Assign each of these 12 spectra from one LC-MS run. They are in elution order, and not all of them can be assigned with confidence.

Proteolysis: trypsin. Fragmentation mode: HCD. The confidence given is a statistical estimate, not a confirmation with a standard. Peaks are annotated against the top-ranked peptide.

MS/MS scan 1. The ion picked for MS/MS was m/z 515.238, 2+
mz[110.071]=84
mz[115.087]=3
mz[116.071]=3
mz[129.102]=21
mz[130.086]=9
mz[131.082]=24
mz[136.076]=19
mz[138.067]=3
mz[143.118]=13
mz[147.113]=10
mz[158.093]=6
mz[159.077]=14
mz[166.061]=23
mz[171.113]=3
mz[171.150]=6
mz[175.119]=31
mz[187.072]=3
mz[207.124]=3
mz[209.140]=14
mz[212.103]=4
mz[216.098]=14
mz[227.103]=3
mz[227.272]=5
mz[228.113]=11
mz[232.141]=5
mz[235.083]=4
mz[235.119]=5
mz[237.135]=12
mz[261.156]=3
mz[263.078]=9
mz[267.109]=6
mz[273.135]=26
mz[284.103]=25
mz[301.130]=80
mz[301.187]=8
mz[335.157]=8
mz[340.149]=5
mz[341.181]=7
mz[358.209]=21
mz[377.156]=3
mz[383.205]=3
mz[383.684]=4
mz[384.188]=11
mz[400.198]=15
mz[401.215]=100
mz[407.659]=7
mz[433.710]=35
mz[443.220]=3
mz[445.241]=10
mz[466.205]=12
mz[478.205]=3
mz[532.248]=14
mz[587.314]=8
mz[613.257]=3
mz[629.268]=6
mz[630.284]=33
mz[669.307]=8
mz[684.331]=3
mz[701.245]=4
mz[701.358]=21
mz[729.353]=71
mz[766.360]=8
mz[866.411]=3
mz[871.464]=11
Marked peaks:
175.12  y1 +R
401.22  y3 +PE
630.28  y5 +ND
729.35  y6 +V
866.41  y7 +H
433.71  y7^2
301.13  b2 +YH
400.20  b3 +V
629.27  b5 +ND
158.09  y1-NH3
383.21  y3-H2O
384.19  y3-NH3
613.26  y5-NH3
273.14  a2
209.14  internal HV-CO
227.10  internal PE
237.14  internal HV
466.21  internal HVND
110.07  imm. H
136.08  imm. Y
Suggested sequence: YHVNDPER (0.90)

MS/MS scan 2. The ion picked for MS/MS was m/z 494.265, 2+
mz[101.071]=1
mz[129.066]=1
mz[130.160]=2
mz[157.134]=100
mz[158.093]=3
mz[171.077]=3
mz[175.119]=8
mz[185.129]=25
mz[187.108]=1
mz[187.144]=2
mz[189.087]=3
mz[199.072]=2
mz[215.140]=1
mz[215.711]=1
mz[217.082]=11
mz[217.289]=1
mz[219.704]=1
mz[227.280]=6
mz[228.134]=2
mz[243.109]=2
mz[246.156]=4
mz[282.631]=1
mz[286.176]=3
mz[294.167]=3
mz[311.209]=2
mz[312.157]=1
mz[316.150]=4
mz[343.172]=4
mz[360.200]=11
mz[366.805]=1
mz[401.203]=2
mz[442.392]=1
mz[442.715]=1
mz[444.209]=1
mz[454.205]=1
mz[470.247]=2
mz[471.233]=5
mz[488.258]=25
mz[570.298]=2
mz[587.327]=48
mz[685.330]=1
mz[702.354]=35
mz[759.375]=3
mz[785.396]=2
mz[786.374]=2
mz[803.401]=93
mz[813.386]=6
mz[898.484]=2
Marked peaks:
175.12  y1 +R
246.16  y2 +A
360.20  y3 +N
488.26  y4 +Q
587.33  y5 +V
294.17  y5^2
702.35  y6 +D
803.40  y7 +T
185.13  b2 +AI
286.18  b3 +T
401.20  b4 +D
158.09  y1-NH3
343.17  y3-NH3
470.25  y4-H2O
471.23  y4-NH3
570.30  y5-NH3
685.33  y6-NH3
785.40  y7-H2O
786.37  y7-NH3
157.13  a2
187.14  internal IT-CO
189.09  internal TD-CO
199.07  internal TD-H2O
215.14  internal IT
217.08  internal TD
228.13  internal VQ
243.11  internal QN
316.15  internal TDV
444.21  internal TDVQ
101.07  imm. Q
Suggested sequence: AITDVQNAR (0.99)

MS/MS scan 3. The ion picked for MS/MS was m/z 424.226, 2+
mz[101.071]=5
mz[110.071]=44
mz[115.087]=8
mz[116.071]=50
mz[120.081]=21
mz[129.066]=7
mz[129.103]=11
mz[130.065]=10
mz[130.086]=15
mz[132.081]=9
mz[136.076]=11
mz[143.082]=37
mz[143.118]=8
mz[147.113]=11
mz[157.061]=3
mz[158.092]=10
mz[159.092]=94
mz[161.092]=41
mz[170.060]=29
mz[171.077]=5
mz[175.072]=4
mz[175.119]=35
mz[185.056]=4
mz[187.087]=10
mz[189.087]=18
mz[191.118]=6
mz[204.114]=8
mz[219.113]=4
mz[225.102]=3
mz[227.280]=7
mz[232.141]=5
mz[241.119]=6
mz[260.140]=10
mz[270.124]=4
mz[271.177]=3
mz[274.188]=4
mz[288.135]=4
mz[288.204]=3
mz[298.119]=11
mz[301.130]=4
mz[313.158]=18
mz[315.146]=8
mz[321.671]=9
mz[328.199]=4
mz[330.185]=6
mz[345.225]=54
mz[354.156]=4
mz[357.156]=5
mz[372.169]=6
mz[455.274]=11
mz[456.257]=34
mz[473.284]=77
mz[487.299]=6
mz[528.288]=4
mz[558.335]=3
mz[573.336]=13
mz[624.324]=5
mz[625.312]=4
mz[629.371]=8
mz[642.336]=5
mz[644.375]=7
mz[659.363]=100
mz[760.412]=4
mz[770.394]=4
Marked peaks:
175.12  y1 +R
288.20  y2 +I
345.23  y3 +G
473.28  y4 +Q
659.36  y5 +W
330.19  y5^2
760.41  y6 +T
189.09  b2 +ST
158.09  y1-NH3
271.18  y2-NH3
328.20  y3-NH3
455.27  y4-H2O
456.26  y4-NH3
642.34  y5-NH3
321.67  y5-NH3^2
171.08  b2-H2O
357.16  b3-H2O
161.09  a2
260.14  internal TW-CO
270.12  internal TW-H2O
288.14  internal TW
315.15  internal WQ
372.17  internal WQG
101.07  imm. Q
159.09  imm. W
Suggested sequence: STWQGIR (0.99)

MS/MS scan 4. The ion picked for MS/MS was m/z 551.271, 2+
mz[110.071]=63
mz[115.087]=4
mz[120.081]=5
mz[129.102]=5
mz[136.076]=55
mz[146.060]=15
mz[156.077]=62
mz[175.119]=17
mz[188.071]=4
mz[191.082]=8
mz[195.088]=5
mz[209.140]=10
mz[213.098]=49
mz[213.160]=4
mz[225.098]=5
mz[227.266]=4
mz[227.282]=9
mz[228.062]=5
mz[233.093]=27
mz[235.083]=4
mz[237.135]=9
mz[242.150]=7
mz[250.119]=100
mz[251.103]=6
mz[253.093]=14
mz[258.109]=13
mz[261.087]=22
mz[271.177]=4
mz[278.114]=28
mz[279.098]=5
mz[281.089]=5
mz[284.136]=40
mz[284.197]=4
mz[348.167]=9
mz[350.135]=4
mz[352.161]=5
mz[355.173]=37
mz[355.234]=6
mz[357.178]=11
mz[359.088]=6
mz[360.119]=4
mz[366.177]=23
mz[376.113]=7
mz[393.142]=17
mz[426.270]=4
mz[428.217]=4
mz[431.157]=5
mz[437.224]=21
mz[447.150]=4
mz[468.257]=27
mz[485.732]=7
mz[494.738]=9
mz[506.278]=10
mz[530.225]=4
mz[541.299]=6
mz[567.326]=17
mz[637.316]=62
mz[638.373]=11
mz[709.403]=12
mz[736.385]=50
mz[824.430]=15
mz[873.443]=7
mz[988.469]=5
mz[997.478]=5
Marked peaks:
156.08  y1 +H
213.10  y2 +G
284.14  y3 +A
355.17  y4 +A
468.26  y5 +L
567.33  y6 +V
709.40  y8 +AA
824.43  y9 +D
278.11  b2 +NY
393.14  b3 +D
195.09  y2-H2O
261.09  b2-NH3
376.11  b3-NH3
447.15  b4-NH3
250.12  a2
213.16  internal VL
242.15  internal AAV
251.10  internal YD-CO
258.11  internal DAA
279.10  internal YD
284.20  internal AVL
350.14  internal YDA
355.23  internal AAVL
357.18  internal DAAV
110.07  imm. H
136.08  imm. Y
Suggested sequence: NYDAAVLAAGH (0.99)

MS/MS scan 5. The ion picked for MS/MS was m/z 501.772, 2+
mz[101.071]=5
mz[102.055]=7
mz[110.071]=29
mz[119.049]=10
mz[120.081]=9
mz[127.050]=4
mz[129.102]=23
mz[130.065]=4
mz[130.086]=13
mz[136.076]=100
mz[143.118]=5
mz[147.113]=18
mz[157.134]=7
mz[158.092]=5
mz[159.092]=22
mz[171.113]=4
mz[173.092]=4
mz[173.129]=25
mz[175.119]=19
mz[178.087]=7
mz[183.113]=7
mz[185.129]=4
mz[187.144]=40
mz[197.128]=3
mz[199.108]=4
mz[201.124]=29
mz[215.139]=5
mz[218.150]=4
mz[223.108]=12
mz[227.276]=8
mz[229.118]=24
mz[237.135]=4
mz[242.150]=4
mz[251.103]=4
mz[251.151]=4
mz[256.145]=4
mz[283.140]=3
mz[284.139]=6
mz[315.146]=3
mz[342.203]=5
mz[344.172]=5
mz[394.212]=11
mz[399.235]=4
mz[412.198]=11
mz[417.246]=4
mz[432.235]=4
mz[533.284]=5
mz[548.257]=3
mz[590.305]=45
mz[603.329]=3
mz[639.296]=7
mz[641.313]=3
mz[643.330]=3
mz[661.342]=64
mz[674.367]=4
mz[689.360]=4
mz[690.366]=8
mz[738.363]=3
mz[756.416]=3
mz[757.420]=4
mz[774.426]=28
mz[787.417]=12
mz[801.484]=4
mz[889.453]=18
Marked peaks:
175.12  y1 +R
432.24  y3 +AW
533.28  y4 +T
590.31  y5 +G
661.34  y6 +A
774.43  y7 +I
889.45  y8 +D
229.12  b2 +LD
342.20  b3 +I
158.09  y1-NH3
344.17  y2-NH3
643.33  y6-H2O
756.42  y7-H2O
201.12  a2
242.15  internal IAG
159.09  imm. W
Suggested sequence: LDIAGTAWR (0.99)

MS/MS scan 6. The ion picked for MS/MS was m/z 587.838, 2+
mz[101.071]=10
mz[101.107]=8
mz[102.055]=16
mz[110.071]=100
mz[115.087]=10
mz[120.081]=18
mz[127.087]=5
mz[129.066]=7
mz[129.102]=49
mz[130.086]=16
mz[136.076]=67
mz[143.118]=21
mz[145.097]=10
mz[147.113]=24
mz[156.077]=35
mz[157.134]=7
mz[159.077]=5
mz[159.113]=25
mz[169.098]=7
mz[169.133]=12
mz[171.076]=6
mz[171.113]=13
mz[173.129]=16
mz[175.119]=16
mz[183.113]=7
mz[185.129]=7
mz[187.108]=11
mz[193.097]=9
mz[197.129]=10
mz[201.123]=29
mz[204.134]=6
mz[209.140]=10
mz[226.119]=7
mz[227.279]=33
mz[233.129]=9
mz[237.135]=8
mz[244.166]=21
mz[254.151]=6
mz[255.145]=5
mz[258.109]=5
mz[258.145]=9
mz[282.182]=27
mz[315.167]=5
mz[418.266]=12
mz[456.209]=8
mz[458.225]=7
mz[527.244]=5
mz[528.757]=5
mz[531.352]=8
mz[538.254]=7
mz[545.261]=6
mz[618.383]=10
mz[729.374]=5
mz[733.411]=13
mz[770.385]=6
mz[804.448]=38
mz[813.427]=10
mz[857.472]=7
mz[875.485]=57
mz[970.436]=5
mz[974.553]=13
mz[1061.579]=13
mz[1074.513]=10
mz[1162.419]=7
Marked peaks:
147.11  y1 +K
418.27  y4 +SAI
531.35  y5 +L
618.38  y6 +S
733.41  y7 +D
804.45  y8 +A
875.49  y9 +A
974.55  y10 +V
1061.58  y11 +S
201.12  b2 +LS
129.10  y1-H2O
130.09  y1-NH3
857.47  y9-H2O
183.11  b2-H2O
282.18  b3-H2O
173.13  a2
258.11  internal AAD
258.15  internal SVA
101.11  imm. K
Suggested sequence: LSVAADSLSAIK (0.99)

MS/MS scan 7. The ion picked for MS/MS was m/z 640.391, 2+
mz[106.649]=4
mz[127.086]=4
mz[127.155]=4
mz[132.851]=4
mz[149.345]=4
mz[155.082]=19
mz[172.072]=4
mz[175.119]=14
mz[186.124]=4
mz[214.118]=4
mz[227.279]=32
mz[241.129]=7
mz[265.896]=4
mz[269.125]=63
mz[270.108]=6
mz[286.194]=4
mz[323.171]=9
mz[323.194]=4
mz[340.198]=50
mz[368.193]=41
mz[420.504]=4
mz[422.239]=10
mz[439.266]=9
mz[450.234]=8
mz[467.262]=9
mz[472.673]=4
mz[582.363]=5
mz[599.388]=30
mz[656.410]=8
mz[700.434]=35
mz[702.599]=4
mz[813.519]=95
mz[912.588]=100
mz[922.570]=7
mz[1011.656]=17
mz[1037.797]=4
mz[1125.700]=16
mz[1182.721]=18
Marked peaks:
175.12  y1 +R
599.39  y5
700.43  y6 +T
813.52  y7 +L
912.59  y8 +V
1011.66  y9 +V
1125.70  y10 +N
1182.72  y11 +G
155.08  b2 +PG
269.13  b3 +N
368.19  b4 +V
467.26  b5 +V
582.36  y5-NH3
450.23  b5-NH3
127.09  a2
241.13  a3
340.20  a4
439.27  a5
172.07  internal GN
186.12  internal NV-CO
214.12  internal NV
Suggested sequence: PGNVVLTPTILR (0.99)

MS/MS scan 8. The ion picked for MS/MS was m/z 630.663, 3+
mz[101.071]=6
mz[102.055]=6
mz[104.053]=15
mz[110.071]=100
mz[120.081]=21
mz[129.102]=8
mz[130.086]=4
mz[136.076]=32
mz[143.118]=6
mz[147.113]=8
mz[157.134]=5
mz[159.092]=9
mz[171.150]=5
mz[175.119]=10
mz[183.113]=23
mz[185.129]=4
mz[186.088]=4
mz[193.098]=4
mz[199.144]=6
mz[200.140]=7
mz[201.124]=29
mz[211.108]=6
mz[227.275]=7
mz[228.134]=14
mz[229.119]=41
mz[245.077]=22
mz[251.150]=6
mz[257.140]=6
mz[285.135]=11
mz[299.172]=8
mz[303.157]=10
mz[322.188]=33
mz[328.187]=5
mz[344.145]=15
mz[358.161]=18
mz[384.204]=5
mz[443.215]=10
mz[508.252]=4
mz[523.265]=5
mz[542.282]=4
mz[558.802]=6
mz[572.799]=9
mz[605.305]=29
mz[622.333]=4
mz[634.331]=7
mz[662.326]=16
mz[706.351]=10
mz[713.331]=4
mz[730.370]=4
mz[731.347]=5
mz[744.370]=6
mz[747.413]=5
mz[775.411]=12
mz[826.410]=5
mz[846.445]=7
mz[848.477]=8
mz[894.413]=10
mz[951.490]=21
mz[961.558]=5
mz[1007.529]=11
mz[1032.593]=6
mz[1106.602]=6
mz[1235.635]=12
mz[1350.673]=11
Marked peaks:
951.49  y9
1235.64  y11 +FH
229.12  b2 +ID
358.16  b3 +E
211.11  b2-H2O
201.12  a2
322.19  internal HIA
328.19  internal EVV
344.15  internal DEV
384.20  internal VFH
443.22  internal DEVV
508.25  internal EQHI
662.33  internal PLGEQH
101.07  imm. Q
102.06  imm. E
110.07  imm. H
120.08  imm. F
Suggested sequence: IDEVVVFHPLGEQHIAS (0.50)

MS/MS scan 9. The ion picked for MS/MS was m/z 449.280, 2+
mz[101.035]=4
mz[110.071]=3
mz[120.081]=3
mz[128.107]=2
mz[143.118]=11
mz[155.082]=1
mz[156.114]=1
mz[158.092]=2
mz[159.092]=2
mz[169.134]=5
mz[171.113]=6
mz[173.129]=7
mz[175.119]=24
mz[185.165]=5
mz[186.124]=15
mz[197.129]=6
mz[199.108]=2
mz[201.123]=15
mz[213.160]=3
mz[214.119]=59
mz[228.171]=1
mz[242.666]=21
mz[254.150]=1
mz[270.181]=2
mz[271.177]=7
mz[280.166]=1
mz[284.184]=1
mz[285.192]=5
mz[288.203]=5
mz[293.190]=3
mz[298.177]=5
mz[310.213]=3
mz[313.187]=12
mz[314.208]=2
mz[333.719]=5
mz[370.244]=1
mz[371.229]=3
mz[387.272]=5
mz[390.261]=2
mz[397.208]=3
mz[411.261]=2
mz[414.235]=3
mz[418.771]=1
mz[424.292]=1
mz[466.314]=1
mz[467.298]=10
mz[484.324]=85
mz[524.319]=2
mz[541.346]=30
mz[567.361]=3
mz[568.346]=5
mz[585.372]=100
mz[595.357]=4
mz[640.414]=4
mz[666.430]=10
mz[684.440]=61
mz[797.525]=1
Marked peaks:
175.12  y1 +R
288.20  y2 +L
387.27  y3 +V
484.32  y4 +P
242.67  y4^2
585.37  y5 +T
293.19  y5^2
684.44  y6 +V
797.53  y7 +L
101.04  b1 +[Carbamyl]-G
214.12  b2 +L
313.19  b3 +V
414.24  b4 +T
158.09  y1-NH3
271.18  y2-NH3
370.24  y3-NH3
466.31  y4-H2O
467.30  y4-NH3
567.36  y5-H2O
568.35  y5-NH3
284.18  y5-H2O^2
666.43  y6-H2O
333.72  y6-H2O^2
390.26  y7-H2O^2
186.12  a2
285.19  a3
169.13  internal PV-CO
171.11  internal TP-CO
173.13  internal VT-CO
185.17  internal LV-CO
197.13  internal PV
199.11  internal TP
201.12  internal VT
213.16  internal LV
280.17  internal VTP-H2O
298.18  internal VTP
310.21  internal PVL
314.21  internal LVT
411.26  internal LVTP
Suggested sequence: [Carbamyl]-GLVTPVLR (0.90)

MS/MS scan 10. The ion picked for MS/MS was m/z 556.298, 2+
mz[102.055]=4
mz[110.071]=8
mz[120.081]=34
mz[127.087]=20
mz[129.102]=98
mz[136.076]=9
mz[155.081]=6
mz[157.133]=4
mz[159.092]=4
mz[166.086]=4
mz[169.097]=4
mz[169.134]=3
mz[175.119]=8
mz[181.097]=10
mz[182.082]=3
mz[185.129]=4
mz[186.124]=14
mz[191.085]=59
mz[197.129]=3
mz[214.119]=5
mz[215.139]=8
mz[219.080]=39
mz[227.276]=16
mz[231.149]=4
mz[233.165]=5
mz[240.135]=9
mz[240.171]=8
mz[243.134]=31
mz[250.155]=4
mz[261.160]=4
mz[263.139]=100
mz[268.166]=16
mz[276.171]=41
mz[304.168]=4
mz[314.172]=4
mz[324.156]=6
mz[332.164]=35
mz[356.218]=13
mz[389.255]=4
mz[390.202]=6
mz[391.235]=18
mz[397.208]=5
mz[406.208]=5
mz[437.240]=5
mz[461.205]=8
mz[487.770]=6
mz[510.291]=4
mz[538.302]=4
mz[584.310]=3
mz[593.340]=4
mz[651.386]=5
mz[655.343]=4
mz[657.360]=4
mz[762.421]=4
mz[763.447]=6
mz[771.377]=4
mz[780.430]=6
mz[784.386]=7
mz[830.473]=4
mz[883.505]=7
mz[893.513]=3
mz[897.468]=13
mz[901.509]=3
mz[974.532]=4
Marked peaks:
166.09  y1 +F
263.14  y2 +P
391.24  y3 +K
538.30  y4 +F
651.39  y5 +L
780.43  y6 +E
893.51  y7 +L
219.08  b2 +M[Oxidation]A
332.16  b3 +L
461.21  b4 +E
762.42  y6-H2O
155.08  b2-CH4SO
268.17  b3-CH4SO
397.21  b4-CH4SO
510.29  b5-CH4SO
657.36  b6-CH4SO
191.09  a2
304.17  a3
157.13  internal AL-CO
185.13  internal AL
215.14  internal LE-CO
233.17  internal LF-CO
243.13  internal LE
261.16  internal LF
276.17  internal FK
314.17  internal ALE
356.22  internal LEL
389.26  internal LFK
390.20  internal ELF
102.06  imm. E
120.08  imm. F
Suggested sequence: M[Oxidation]ALELFKPF (0.99)

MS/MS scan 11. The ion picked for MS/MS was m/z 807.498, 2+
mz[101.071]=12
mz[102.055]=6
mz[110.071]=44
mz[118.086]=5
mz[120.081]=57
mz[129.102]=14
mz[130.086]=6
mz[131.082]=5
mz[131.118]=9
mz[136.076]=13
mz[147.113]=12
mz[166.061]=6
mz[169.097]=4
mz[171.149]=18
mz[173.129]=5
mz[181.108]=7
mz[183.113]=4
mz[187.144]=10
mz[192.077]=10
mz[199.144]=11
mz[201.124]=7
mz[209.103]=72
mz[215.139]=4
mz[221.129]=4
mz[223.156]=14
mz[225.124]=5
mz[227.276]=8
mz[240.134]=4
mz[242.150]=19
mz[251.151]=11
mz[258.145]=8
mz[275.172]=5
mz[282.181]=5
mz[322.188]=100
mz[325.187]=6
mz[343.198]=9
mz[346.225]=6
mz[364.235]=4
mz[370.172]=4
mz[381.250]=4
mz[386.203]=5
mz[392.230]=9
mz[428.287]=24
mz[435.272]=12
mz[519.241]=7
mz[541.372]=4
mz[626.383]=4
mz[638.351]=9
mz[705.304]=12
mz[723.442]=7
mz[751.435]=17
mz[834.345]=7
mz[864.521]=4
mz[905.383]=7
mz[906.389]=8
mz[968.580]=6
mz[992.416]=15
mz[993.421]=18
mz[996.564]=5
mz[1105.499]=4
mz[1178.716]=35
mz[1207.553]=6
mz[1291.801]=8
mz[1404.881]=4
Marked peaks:
147.11  y1 +K
428.29  y4 +PAL
541.37  y5 +L
968.58  y9
1178.72  y11 +PL
1291.80  y12 +L
1404.88  y13 +L
209.10  b2 +AH
322.19  b3 +L
435.27  b4 +L
129.10  y1-H2O
130.09  y1-NH3
181.11  a2
169.10  internal PA
223.16  internal HL-CO
242.15  internal QL
251.15  internal HL
282.18  internal LPA
364.24  internal HLL
381.25  internal LPLG
638.35  internal PLGIEQ
101.07  imm. Q
102.06  imm. E
110.07  imm. H
Suggested sequence: AHLLPLGIEQLPALK at M+1 (0.99)

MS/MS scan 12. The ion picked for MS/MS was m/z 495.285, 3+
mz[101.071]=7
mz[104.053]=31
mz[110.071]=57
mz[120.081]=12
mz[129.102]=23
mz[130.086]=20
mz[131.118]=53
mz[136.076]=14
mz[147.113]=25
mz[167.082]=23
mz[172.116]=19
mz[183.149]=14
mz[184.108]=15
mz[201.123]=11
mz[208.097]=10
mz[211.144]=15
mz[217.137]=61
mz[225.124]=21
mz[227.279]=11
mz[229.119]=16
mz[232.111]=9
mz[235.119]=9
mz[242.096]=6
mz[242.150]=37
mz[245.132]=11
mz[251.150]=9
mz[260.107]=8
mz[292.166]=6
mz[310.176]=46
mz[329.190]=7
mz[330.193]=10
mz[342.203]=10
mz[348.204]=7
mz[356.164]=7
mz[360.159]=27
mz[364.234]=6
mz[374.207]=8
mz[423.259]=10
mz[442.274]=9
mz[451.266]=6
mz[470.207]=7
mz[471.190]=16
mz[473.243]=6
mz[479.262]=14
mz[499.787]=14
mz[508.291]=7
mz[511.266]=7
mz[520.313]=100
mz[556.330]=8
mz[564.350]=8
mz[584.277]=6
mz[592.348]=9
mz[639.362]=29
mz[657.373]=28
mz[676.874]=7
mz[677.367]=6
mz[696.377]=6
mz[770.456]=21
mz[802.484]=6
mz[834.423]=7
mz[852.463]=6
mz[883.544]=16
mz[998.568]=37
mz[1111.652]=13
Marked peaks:
147.11  y1 +K
310.18  y2 +Y
423.26  y3 +I
520.31  y4 +P
657.37  y5 +H
329.19  y5^2
770.46  y6 +L
883.54  y7 +L
442.27  y7^2
998.57  y8 +D
499.79  y8^2
1111.65  y9 +L
556.33  y9^2
242.15  b2 +IQ
129.10  y1-H2O
130.09  y1-NH3
292.17  y2-H2O
676.87  y11-H2O^2
677.37  y11-NH3^2
225.12  b2-NH3
356.16  b3-NH3
584.28  b5-NH3
696.38  b6-H2O
183.15  internal PI-CO
201.12  internal LD-CO
211.14  internal PI
217.14  internal ML-CO
229.12  internal LD
232.11  internal QM-CO
235.12  internal HP
245.13  internal ML
251.15  internal LH
260.11  internal QM
342.20  internal LDL
348.20  internal LHP
360.16  internal MLD
364.23  internal LLH
374.21  internal PIY
473.24  internal MLDL
479.26  internal DLLH
511.27  internal HPIY
101.07  imm. Q
104.05  imm. M
110.07  imm. H
136.08  imm. Y
Suggested sequence: IQMLDLLHPIYK (0.99)